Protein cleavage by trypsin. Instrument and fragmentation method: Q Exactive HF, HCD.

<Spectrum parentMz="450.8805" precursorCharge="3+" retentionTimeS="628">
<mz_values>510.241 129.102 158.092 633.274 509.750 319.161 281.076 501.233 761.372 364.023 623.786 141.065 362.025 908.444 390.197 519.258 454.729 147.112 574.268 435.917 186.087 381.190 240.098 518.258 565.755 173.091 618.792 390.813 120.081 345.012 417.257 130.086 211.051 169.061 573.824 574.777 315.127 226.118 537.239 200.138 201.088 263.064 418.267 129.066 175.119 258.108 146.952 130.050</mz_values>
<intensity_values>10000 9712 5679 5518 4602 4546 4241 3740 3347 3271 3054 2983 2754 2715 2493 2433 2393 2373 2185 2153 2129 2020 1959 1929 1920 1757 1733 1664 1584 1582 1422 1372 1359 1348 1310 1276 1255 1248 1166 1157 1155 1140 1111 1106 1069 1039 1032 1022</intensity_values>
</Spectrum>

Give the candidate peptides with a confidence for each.
NAEQFKDQAD[Carbamidomethyl]K (prob. 90%)

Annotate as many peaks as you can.
* 147.11 = y1
* 319.16 = y2
* 390.20 = y3
* 518.26 = y4
* 633.27 = y5
* 761.37 = y6
* 381.19 = y6^2
* 908.44 = y7
* 454.73 = y7^2
* 618.79 = y10^2
* 186.09 = b2
* 315.13 = b3
* 129.10 = y1-18
* 130.09 = y1-17
* 501.23 = y4-17
* 509.75 = y8-18^2
* 510.24 = y8-17^2
* 574.27 = y9-18^2
* 169.06 = b2-17
* 158.09 = a2
* 173.09 = internal AE-28
* 201.09 = internal AE
* 240.10 = internal EQ-18
* 258.11 = internal EQ
* 519.26 = internal QFKD
* 120.08 = imm. F

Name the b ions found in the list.
b2 and b3.

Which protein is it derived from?
Myosin-9 (Myh9, Q8VDD5), residues 1857 to 1867.

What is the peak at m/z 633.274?
m/z 633.274 is y5: the last 5 residues (DQADK), charge 1+.

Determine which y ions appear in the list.
y1, y2, y3, y4, y5, y6, y7 and y10.